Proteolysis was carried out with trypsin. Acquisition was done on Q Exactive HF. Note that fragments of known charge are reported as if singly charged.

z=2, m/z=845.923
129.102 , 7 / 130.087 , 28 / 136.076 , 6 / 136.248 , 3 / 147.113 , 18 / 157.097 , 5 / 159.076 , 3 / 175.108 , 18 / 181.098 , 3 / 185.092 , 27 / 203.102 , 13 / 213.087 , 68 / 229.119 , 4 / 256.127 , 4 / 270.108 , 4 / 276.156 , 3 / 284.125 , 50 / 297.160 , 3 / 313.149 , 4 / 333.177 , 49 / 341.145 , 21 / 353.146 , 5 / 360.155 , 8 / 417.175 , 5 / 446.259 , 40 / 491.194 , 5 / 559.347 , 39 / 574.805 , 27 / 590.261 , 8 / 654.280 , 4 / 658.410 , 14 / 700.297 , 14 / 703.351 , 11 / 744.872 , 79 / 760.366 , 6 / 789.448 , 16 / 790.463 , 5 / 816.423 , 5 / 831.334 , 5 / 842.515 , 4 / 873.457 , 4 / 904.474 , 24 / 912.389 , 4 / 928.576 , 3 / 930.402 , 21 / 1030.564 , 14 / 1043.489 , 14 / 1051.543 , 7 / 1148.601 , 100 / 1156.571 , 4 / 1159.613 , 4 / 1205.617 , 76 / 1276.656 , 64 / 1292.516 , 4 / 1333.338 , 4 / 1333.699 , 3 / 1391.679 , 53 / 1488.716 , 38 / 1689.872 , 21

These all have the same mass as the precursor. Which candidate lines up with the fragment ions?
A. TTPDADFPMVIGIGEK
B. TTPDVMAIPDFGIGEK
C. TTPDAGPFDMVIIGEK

Choice C, TTPDAGPFDMVIIGEK. Compare the matched b and y ions: 10 for A, 9 for B and 17 for C.

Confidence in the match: firm, 99%
Peak assignments: y(1)-H2O at 129.10, y(1)-NH3 at 130.09, y(1) at 147.11, a(2) at 175.11, b(2)-H2O at 185.09, b(2) at 203.10, int PD at 213.09, y(2) at 276.16, int PDA at 284.13, y(3) at 333.18, int PDAG at 341.15, int PFD at 360.16, int GPFD at 417.18, y(4) at 446.26, int PFDM at 491.19, y(5) at 559.35, y(10)++ at 574.81, int PFDMV at 590.26, y(6) at 658.41, y(14)++ at 744.87, y(7) at 789.45, y(8) at 904.47, y(9) at 1051.54, y(10) at 1148.60, y(11) at 1205.62, y(12) at 1276.66, y(13) at 1391.68, y(14) at 1488.72